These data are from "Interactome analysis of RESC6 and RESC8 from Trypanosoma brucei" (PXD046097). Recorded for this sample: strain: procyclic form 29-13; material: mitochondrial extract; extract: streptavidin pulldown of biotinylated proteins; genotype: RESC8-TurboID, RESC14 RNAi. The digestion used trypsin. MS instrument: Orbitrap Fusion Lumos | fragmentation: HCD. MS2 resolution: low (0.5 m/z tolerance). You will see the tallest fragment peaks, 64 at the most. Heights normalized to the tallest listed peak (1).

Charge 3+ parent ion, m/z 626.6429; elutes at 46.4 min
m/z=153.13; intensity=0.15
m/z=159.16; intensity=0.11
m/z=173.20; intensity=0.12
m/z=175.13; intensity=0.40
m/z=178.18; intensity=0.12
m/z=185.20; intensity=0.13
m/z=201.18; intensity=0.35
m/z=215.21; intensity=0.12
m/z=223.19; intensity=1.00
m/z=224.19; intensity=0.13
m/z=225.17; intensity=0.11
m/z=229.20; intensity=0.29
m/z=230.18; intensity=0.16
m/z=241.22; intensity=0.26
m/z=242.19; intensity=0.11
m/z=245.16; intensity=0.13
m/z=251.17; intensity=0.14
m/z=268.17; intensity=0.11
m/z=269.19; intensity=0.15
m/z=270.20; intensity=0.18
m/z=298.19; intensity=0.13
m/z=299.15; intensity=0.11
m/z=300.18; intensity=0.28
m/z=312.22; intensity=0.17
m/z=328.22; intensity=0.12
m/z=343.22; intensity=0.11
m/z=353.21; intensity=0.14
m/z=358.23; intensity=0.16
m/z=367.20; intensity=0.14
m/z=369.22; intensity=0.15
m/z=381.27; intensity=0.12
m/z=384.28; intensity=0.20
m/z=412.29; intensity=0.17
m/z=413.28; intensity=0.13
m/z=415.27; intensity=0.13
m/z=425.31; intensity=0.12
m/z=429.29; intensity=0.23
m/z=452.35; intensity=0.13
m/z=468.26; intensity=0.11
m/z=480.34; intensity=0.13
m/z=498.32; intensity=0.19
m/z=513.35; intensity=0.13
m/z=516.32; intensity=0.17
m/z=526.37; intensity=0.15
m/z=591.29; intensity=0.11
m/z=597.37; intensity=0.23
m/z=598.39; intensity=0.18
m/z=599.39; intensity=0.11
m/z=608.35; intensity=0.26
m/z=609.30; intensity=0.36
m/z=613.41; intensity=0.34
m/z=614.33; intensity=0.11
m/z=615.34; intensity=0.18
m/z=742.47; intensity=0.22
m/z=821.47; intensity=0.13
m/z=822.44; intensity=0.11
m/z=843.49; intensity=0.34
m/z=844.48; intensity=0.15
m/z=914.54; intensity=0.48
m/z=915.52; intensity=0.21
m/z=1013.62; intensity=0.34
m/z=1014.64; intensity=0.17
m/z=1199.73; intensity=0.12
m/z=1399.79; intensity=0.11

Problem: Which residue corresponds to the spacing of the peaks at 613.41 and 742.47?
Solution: Peak-to-peak difference 129.06; matches glutamate (E), residue mass 129.04.

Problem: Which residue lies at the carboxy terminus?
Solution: R (arginine).

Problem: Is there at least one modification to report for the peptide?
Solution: No.

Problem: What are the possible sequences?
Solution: SYPMAESVVATESTIHR [very high]

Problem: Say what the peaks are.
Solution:
| m/z | ion |
|---|---|
| 175.13 | y1 |
| 312.22 | y2 |
| 425.31 | y3 |
| 526.37 | y4 |
| 613.41 | y5 |
| 742.47 | y6 |
| 843.49 | y7 |
| 914.54 | y8 |
| 1013.62 | y9 |
| 1199.73 | y11 |
| 1399.79 | y13 |
| 251.17 | b2 |
| 223.19 | a2 |
| 614.33 | y5 isotope |
| 844.48 | y7 isotope |
| 915.52 | y8 isotope |
| 1014.64 | y9 isotope |

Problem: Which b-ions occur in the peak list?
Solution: b2.

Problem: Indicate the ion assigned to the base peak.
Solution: mz=223.19; ion=a2; description=the first 2 residues (SY), charge 1+, minus CO

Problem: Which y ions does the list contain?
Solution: y1, y2, y3, y4, y5, y6, y7, y8, y9, y11 and y13.